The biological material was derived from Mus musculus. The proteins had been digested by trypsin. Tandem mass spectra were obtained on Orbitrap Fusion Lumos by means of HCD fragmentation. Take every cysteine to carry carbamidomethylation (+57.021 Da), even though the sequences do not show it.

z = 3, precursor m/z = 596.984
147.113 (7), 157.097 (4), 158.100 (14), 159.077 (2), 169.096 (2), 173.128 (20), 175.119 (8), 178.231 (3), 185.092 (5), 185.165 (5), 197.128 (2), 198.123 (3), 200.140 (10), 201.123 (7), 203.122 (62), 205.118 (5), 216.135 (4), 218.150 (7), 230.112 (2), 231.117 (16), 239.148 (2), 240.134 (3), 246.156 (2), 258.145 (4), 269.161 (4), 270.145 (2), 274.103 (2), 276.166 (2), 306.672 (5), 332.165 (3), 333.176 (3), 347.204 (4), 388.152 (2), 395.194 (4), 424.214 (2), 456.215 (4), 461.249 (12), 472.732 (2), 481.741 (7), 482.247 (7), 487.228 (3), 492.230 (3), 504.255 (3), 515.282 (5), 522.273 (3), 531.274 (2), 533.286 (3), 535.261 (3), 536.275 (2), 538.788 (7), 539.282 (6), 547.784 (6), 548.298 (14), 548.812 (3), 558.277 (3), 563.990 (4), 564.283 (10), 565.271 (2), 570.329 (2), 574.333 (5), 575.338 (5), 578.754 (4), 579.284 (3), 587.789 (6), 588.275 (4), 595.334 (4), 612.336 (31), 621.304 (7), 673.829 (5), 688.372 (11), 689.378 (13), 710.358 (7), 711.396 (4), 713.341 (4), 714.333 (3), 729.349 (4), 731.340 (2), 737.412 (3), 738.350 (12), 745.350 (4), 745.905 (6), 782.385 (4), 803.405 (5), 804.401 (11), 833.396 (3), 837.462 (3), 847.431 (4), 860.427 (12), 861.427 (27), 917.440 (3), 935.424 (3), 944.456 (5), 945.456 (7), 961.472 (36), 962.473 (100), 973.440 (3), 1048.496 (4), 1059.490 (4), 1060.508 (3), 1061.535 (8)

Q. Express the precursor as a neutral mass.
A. Result 1787.930 Da; calc: (m/z − 1.00728) × 3.

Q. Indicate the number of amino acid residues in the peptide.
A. Residue count: 17.

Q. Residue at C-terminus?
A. Residue: arginine (R).

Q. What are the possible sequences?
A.
1. AGITVRMVTGDNINTAR - 99%

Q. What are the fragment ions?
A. 175.119 (y1), 246.156 (y2), 347.204 (y3), 461.249 (y4), 574.333 (y5), 688.372 (y6), 803.405 (y7), 860.427 (y8), 961.472 (y9), 944.456 (y9-NH3), 472.732 (y9-NH3++), 587.789 (y11-NH3++), 711.396 (b7-H2O)